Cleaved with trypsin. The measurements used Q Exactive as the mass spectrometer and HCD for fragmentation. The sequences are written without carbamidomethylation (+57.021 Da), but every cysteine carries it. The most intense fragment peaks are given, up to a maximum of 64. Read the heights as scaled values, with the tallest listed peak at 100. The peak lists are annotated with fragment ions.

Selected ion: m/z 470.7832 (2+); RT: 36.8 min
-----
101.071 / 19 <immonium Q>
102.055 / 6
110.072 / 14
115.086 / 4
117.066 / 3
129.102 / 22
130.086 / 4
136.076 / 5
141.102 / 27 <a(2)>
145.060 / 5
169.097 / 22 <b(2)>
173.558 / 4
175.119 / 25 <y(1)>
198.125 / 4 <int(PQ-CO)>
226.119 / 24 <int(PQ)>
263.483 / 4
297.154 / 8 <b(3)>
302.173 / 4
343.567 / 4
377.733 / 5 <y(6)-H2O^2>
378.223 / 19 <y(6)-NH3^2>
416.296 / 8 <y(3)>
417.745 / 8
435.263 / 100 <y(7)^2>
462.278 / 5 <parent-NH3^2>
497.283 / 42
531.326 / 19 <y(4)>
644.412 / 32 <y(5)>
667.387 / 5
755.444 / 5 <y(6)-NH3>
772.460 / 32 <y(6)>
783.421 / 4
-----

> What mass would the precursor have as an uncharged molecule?
The calculation (m/z − 1.00728) × 2 returns 939.552 Da.

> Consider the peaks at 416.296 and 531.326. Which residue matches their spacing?
The peaks are 115.030 apart, matching aspartate (D) with residue mass 115.027.

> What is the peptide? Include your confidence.
APQLDLKR
Estimated confidence: 99%
Other candidates: nothing close